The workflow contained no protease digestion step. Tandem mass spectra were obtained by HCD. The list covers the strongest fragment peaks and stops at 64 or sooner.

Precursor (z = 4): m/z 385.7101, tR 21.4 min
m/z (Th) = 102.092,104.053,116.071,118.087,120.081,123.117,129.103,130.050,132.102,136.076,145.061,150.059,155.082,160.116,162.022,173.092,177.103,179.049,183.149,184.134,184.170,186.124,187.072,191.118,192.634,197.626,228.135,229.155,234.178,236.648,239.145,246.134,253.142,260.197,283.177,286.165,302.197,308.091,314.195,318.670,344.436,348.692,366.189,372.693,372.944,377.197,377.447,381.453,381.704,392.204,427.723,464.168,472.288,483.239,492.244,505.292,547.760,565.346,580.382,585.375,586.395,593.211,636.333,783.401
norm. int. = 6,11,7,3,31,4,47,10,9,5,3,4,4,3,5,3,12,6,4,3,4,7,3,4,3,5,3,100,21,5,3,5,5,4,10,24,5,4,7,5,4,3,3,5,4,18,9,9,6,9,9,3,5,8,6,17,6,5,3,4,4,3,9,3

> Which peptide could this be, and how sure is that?
* KKATQEAFMKRAM	firm

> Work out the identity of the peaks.
- y1, 150.059
- y3, 377.197
- y4, 505.292
- y5, 636.333
- y5²⁺, 318.670
- y6, 783.401
- y6²⁺, 392.204
- y7²⁺, 427.723
- y8²⁺, 492.244
- b2²⁺, 129.103
- b7³⁺, 253.142
- y8-H2O²⁺, 483.239
- y9-NH3²⁺, 547.760
- p-NH3⁴⁺, 381.453
- imm. M, 104.053
- imm. F, 120.081
- p-NH3⁴⁺ isotope, 381.704

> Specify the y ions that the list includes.
y1, y3, y4, y5, y6, y7 and y8.

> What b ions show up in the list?
b2 and b7.

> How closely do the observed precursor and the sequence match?
m/z (calc) = 385.7088; error = +3.3 ppm.